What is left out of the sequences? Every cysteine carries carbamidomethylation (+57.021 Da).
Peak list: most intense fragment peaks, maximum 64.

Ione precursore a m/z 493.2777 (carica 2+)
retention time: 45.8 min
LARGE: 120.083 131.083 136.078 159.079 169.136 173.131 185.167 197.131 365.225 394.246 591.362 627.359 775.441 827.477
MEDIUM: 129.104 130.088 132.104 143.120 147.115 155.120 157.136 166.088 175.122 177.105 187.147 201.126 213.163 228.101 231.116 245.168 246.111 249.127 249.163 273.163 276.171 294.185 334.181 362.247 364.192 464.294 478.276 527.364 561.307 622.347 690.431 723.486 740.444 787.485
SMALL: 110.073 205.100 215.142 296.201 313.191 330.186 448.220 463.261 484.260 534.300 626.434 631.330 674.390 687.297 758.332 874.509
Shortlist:
  SASIYVAFK: firm, 99%
Mods: none
Molecular formula: C47H72N10O13
Calculated mass: 984.5280 Da
Bond coverage: 7 of 8
Protein: Isoleucine--tRNA ligase (ileS, A0AAW9KAK8)
Protein positions: 205-213
Organism: Carnobacterium maltaromaticum
Observed mass: 984.541 Da
Order taken from the database: S1-A2
Matched peaks: 147.12 -> y1; 294.19 -> y2; 365.23 -> y3; 464.29 -> y4; 627.36 -> y5; 740.44 -> y6; 827.48 -> y7; 159.08 -> b2; 246.11 -> b3; 129.10 -> y1-H2O; 130.09 -> y1-NH3; 228.10 -> b3-H2O; 131.08 -> a2; 334.18 -> YVA internal; 364.19 -> SIY internal; 463.26 -> SIYV internal; 120.08 -> imm(F); 136.08 -> imm(Y)

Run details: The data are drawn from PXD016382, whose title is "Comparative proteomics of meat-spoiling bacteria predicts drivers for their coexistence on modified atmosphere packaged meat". The sample: material: bacterial cells; medium: meat simulation medium; time: exponential growth phase. Proteins were proteolysed with trypsin. Spectra were recorded on Q Exactive HF-X using HCD fragmentation.